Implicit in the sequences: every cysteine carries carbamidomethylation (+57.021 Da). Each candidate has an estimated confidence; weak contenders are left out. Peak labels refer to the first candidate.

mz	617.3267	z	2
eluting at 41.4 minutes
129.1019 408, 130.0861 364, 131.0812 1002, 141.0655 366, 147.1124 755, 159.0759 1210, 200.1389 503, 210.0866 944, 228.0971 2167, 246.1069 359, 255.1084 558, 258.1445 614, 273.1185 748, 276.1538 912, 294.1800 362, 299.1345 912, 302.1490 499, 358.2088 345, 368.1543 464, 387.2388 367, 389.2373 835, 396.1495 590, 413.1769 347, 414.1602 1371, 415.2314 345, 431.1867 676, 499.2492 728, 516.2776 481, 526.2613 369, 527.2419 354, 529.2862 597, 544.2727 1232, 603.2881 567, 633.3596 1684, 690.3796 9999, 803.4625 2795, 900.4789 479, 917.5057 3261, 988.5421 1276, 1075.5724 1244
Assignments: 147.1124 is y1 +K, 276.1538 is y2 +E, 389.2373 is y3 +L, 633.3596 is y5 +PF, 690.3796 is y6 +G, 803.4625 is y7 +I, 917.5057 is y8 +N, 988.5421 is y9 +A, 1075.5724 is y10 +S, 159.0759 is b2 +AS, 246.1069 is b3 +S, 431.1867 is b5 +AN, 544.2727 is b6 +I, 129.1019 is y1-18, 130.0861 is y1-17, 258.1445 is y2-18, 900.4789 is y8-17, 529.2862 is y10-18^2, 141.0655 is b2-18, 228.0971 is b3-18, 299.1345 is b4-18, 413.1769 is b5-18, 414.1602 is b5-17, 526.2613 is b6-18, 527.2419 is b6-17, 131.0812 is a2, 516.2776 is a6, 255.1084 is SAN-18 internal, 273.1185 is SAN internal, 302.1490 is GPF internal, 358.2088 is PFL internal, 415.2314 is IGPF internal
Likeliest peptide: ASSANIGPFLEK, 0.99
Chemical formula: C55H88N14O18
Monoisotopic mass: 1232.6401 Da
Cleavages seen: 9 of 11
Residues the ladder does not order: A1-S2, P8-F9

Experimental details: Biological source: Homo sapiens. Note that fragmentation was by HCD.